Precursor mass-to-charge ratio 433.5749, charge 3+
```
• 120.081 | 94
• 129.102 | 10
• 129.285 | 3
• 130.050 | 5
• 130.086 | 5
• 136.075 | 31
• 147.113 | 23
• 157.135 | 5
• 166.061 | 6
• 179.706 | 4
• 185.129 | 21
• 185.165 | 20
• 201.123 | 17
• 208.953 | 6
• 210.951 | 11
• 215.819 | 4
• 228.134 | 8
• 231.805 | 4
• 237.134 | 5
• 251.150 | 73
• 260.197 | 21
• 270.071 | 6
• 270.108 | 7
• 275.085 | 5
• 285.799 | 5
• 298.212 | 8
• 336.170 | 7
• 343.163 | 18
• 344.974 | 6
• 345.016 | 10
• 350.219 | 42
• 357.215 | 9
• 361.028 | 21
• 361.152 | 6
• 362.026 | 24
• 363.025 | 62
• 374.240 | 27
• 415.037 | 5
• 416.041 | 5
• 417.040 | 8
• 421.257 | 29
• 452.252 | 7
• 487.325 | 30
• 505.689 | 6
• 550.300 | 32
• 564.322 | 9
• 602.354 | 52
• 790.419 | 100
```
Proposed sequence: LHVAEFDINLK [high]
Mods: none
Chemical formula: C60H95N15O17
Theoretical neutral mass: 1297.7030 Da
Precursor error: -0.1 ppm
Explained intensity: 52%
Bonds covered: 9 of 10
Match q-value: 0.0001
Residues whose order the peaks leave open: L1-H2
Peak assignments: 120.081 = immonium F, 129.102 = y1-H2O, 130.086 = y1-NH3, 147.113 = y1, 228.134 = internal-IN, 237.134 = internal-HV, 251.150 = b2, 260.197 = y2, 343.163 = internal-DIN, 350.219 = b3, 357.215 = y3-NH3, 374.240 = y3, 421.257 = b4, 487.325 = y4, 550.300 = b5, 602.354 = y5

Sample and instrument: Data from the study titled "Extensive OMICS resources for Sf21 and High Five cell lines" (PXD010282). The study's record names Spodoptera frugiperda and Trichoplusia ni. The sample: strain: High Five; material: cells; extract: tryptic peptides, high pH reversed-phase prefractionated; method: MaxQuant Andromeda peak list, HCD FTMS. Digest: trypsin. Charge deconvolution was applied to those fragments whose charge was readable.